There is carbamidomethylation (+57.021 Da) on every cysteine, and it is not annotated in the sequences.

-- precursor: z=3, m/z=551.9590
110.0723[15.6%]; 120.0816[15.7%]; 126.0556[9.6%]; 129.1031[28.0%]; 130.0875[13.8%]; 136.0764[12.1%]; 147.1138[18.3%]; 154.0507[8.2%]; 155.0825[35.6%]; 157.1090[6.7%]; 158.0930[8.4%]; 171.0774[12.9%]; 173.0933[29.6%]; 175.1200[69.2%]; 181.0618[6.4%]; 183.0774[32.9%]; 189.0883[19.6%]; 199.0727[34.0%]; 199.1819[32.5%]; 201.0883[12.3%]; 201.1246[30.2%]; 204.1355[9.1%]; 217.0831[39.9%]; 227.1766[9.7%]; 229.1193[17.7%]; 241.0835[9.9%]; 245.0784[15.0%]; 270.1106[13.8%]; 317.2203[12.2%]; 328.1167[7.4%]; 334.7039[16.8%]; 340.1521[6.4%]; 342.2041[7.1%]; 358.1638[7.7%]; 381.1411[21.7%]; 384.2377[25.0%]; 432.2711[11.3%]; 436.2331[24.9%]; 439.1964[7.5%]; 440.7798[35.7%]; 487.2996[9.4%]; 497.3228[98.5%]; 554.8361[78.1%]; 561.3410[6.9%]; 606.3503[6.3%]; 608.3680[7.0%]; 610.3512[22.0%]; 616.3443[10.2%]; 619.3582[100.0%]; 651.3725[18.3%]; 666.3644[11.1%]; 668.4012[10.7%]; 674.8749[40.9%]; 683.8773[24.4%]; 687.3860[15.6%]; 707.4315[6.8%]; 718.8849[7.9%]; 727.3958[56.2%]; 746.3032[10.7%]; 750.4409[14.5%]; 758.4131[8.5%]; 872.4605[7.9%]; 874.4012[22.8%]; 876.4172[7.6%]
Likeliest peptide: EASEEDLLVVHTRR (very strong)
Modifications: none | Elemental formula: C69H116N22O25 | Theoretical neutral mass: 1652.8482 Da | Backbone bonds with an ion: 10 of 13 | Protein match: Histone deacetylase 11 (HDAC11, Q96DB2) | Observed mass: 1652.855 Da | Residues whose order the peaks leave open: E1-A2, V10-H11, T12-R13
Marked peaks:
110.0723[15.6%] H immonium; 120.0816[15.7%] ?; 126.0556[9.6%] ?; 129.1031[28.0%] ?; 130.0875[13.8%] ?; 136.0764[12.1%] ?; 147.1138[18.3%] ?; 154.0507[8.2%] ?; 155.0825[35.6%] ?; 157.1090[6.7%] y1-H2O; 158.0930[8.4%] y1-NH3; 171.0774[12.9%] ?; 173.0933[29.6%] a2; 175.1200[69.2%] y1; 181.0618[6.4%] ?; 183.0774[32.9%] b2-H2O; 189.0883[19.6%] internal SE-CO; 199.0727[34.0%] internal SE-H2O; 199.1819[32.5%] internal LL-CO; 201.0883[12.3%] b2; 201.1246[30.2%] internal DL-CO; 204.1355[9.1%] ?; 217.0831[39.9%] internal SE; 227.1766[9.7%] internal LL; 229.1193[17.7%] internal DL; 241.0835[9.9%] ?; 245.0784[15.0%] internal ED; 270.1106[13.8%] b3-H2O; 317.2203[12.2%] ?; 328.1167[7.4%] ?; 334.7039[16.8%] y5^2; 340.1521[6.4%] internal EDL-H2O; 342.2041[7.1%] internal DLL; 358.1638[7.7%] internal EDL; 381.1411[21.7%] ?; 384.2377[25.0%] y6^2; 432.2711[11.3%] y3; 436.2331[24.9%] ?; 439.1964[7.5%] ?; 440.7798[35.7%] y7^2; 487.2996[9.4%] ?; 497.3228[98.5%] y8^2; 554.8361[78.1%] y9^2; 561.3410[6.9%] ?; 606.3503[6.3%] ?; 608.3680[7.0%] ?; 610.3512[22.0%] y10-H2O^2; 616.3443[10.2%] ?; 619.3582[100.0%] y10^2; 651.3725[18.3%] y5-NH3; 666.3644[11.1%] ?; 668.4012[10.7%] y5; 674.8749[40.9%] y11-H2O^2; 683.8773[24.4%] y11^2; 687.3860[15.6%] ?; 707.4315[6.8%] ?; 718.8849[7.9%] y12-NH3^2; 727.3958[56.2%] y12^2; 746.3032[10.7%] ?; 750.4409[14.5%] y6-NH3; 758.4131[8.5%] ?; 872.4605[7.9%] ?; 874.4012[22.8%] ?; 876.4172[7.6%] ?

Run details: The material is from Homo sapiens. The protein sample was treated with trypsin for digestion. Method used for fragmentation: HCD.